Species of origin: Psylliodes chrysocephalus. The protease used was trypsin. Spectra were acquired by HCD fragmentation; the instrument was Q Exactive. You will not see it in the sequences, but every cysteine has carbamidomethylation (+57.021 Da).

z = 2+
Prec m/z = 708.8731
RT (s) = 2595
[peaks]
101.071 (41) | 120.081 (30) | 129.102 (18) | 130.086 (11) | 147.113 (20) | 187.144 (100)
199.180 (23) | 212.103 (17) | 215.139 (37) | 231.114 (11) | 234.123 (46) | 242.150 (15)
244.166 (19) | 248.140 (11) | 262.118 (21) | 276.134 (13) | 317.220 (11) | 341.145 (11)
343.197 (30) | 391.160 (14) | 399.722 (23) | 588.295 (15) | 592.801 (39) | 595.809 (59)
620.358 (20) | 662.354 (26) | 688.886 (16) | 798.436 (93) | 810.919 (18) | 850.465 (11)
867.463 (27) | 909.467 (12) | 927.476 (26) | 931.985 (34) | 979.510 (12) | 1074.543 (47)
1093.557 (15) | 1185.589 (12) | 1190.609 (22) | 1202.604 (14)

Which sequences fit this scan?
TLQFEPLENTPK - near certain

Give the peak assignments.
101.07 is Imm-Q | 120.08 is Imm-F | 129.10 is y1-H2O | 130.09 is y1-NH3 | 147.11 is y1 | 187.14 is a2 | 215.14 is b2 | 242.15 is internal LQ | 244.17 is y2 | 248.14 is internal QF-CO | 276.13 is internal QF | 343.20 is b3 | 399.72 is y7 2+ | 588.30 is y5 | 592.80 is y10-H2O 2+ | 798.44 is y7 | 909.47 is y8-H2O | 927.48 is y8 | 1074.54 is y9 | 1202.60 is y10
Probably mixed in: IIPNESGTLITMK [z=2] - 850.47 is y8 | 979.51 is y9 | 1093.56 is y10 | 1190.61 is y11